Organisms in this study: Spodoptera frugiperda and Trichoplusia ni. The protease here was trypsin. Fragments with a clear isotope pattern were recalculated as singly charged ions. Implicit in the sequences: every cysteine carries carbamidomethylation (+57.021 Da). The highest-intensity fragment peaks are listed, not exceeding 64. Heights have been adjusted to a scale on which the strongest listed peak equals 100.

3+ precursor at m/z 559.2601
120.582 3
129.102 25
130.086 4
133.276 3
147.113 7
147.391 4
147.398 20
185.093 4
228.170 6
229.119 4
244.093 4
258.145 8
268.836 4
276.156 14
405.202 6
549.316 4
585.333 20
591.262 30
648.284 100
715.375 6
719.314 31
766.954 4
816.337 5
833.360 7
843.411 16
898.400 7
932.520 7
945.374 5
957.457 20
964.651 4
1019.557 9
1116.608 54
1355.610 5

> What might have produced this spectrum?
- VKIDEEENAGGEEEK (confidence 99%)

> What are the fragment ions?
129.102: y1-H2O+
130.086: y1-NH3+
147.113: y1+
228.170: b2+
229.119: internal ID
244.093: internal EN
258.145: y2-H2O+
276.156: y2+
405.202: y3+
585.333: b5+
591.262: y5+
648.284: y6+
719.314: y7+
816.337: y8-NH3+
833.360: y8+
843.411: b7+
945.374: y9-NH3+
957.457: b8+

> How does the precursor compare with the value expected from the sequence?
Against the calculated m/z of 559.2601, the error is 0.0 ppm.

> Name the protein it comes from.
Density-regulated protein (LOC118268748, A0A2H1V3F2, Spodoptera frugiperda), residues 57 to 71; it is shared, with other genes numbering 1.

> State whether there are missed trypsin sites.
Yes; the enzyme missed 1, after K2.